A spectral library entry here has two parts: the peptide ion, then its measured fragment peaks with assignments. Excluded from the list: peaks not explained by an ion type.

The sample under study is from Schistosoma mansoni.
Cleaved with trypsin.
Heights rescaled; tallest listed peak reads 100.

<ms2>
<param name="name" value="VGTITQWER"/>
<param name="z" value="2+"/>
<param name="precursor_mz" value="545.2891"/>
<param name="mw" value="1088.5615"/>
<x>719.348 990.500 832.430 86.097 618.300 187.144 490.241 175.119 157.097 258.145 240.134 129.102 933.476 972.489 230.114 215.139 84.045 304.162 159.077 473.214 600.289 601.274 353.218 101.071 702.324 102.055</x>
<intensity>100 33 28 22 19 18 14 13 13 10 10 9 8 6 4 4 4 3 3 2 2 2 2 2 1 1</intensity>
<ann>"y5" "y8" "y6" "imm(L/I)" "y4" "int. TI-CO" "y3" "y1" "b2" "b3" "b3-H2O" "a2" "y7" "y8-H2O" "int. TQ" "int. TI" "imm(E-H2O)" "y2" "int. GT" "y3-NH3" "y4-H2O" "y4-NH3" "b4-H2O" "imm(Q)" "y5-NH3" "imm(E)"</ann>
</ms2>
Estimated probability: 99%

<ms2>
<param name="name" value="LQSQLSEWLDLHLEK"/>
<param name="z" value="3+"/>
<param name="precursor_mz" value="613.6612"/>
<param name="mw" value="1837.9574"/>
<x>216.098 159.092 1269.651 754.410 129.103 526.299 242.150 1053.570 867.495 639.385 225.123 251.150 329.182 173.129 201.123 479.260 147.113 1382.727 1182.621 130.086 258.145 440.212 366.178 312.156</x>
<intensity>100 96 91 81 72 57 56 49 49 40 36 32 31 25 25 22 20 19 18 17 16 15 15 14</intensity>
<ann>"int. QS" "imm(W)" "y10" "y6" "y1-H2O" "y4" "b2" "y8" "y7" "y5" "b2-NH3" "int. LH" "b3" "int. LS-CO" "int. LS" "int. LDLH" "y1" "y11" "y9" "y1-NH3" "y2-H2O" "b4-NH3" "int. DLH" "b3-NH3"</ann>
</ms2>
Estimated probability: 99%

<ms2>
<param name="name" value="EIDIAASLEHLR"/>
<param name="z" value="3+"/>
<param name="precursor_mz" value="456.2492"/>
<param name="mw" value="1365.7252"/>
<x>201.123 754.420 110.071 215.139 175.119 825.455 554.304 896.495 425.262 229.118 173.128 115.087 225.123 102.055 288.202 143.082 404.224 158.092 300.155 183.113</x>
<intensity>100 87 61 49 48 45 42 40 38 30 25 21 16 16 15 14 13 11 9 8</intensity>
<ann>"int. SL" "y6" "imm(H)" "a2" "y1" "y7" "y4" "y8" "y3" "int. ID" "int. SL-CO" "int. AA-CO" "b2-H2O" "a1" "y2" "int. AA" "y7-H2O++" "y1-NH3" "int. DIA" "int. SL-H2O"</ann>
</ms2>
Estimated probability: 99%

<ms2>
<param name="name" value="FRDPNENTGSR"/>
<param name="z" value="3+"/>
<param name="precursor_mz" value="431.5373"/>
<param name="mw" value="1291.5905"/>
<x>630.300 419.204 420.222 319.172 120.081 102.055 175.119 534.264 759.344 516.256 517.235 262.151 731.348 663.306 158.093 287.150 742.315 304.177 499.228 646.278 112.087</x>
<intensity>100 96 77 70 62 56 53 51 29 27 24 19 15 14 13 12 12 10 10 9 9</intensity>
<ann>"b5" "b3" "y4" "y3" "imm(F)" "imm(E)" "y1" "y5" "b6" "b4" "y5-NH3" "y2" "a6" "y6" "y1-NH3" "b2-NH3" "b6-NH3" "b2" "b4-NH3" "y6-NH3" "imm(R-NH3)"</ann>
</ms2>
Estimated probability: 99%